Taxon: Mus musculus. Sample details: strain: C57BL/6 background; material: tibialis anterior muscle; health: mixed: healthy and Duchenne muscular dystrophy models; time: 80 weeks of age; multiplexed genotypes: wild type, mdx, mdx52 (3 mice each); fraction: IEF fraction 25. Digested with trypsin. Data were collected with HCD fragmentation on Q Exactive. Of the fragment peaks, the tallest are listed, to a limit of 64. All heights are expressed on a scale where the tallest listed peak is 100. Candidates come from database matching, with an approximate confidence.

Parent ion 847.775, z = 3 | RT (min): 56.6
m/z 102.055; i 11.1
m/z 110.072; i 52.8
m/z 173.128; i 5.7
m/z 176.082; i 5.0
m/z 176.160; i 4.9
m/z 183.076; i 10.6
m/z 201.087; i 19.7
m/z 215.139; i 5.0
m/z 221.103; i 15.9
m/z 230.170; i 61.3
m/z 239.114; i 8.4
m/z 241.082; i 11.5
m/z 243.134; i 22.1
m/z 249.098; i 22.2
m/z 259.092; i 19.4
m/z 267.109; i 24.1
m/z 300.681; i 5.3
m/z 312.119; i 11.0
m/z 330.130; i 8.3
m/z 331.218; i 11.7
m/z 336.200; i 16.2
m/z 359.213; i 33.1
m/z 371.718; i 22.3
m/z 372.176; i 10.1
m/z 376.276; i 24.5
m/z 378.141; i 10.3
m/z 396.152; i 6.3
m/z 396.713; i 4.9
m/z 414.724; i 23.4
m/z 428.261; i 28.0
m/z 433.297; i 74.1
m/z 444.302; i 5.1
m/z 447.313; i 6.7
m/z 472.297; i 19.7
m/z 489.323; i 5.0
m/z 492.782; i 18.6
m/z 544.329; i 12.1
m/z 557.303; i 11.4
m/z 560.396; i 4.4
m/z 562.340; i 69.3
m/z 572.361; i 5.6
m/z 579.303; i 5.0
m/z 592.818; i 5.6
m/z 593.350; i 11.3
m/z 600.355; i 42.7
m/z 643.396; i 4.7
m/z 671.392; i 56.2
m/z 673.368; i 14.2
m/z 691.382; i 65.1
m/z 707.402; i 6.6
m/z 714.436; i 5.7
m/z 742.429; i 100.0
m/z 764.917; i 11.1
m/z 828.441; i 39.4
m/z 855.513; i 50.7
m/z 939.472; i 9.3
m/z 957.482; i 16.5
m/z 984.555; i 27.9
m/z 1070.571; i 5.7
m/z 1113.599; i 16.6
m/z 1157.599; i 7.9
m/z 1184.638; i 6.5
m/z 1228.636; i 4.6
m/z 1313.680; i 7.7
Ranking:
- (tmt)-ELQAALEEAEASLEHEEGK(tmt) (confidence 50%)
- (tmt)-EIQAALEEAEASLEHEEGK(tmt) (confidence 50%)
The sequence fits with Ile and with Leu.
Neutral mass: 2540.303 Da
What each peak is (best match): 102.06 is immonium E, 110.07 is immonium H, 183.08 is int(EA-H2O), 201.09 is int(EA), 215.14 is int(LE-CO), 230.17 is intact tag, 239.11 is int(EH-CO), 241.08 is int(EE-H2O), 243.13 is int(LE), 249.10 is int(EH-H2O), 259.09 is int(EE), 267.11 is int(EH), 312.12 is int(EEA-H2O), 330.13 is int(EEA), 331.22 is a1, 359.21 is b1, 372.18 is int(LEE), 376.28 is y1, 378.14 is int(EHE-H2O), 396.15 is int(EHE), 414.72 is y5^2, 433.30 is y2, 444.30 is a2, 472.30 is b2, 544.33 is y3-H2O, 562.34 is y3, 572.36 is a3, 579.30 is y8^2, 600.36 is b3, 643.40 is a4, 671.39 is b4, 673.37 is y4-H2O, 691.38 is y4, 714.44 is a5, 742.43 is b5, 828.44 is y5, 855.51 is b6, 939.47 is y6-H2O, 957.48 is y6, 984.56 is b7, 1070.57 is y7, 1113.60 is b8, 1157.60 is y8, 1184.64 is b9, 1228.64 is y9, 1313.68 is b10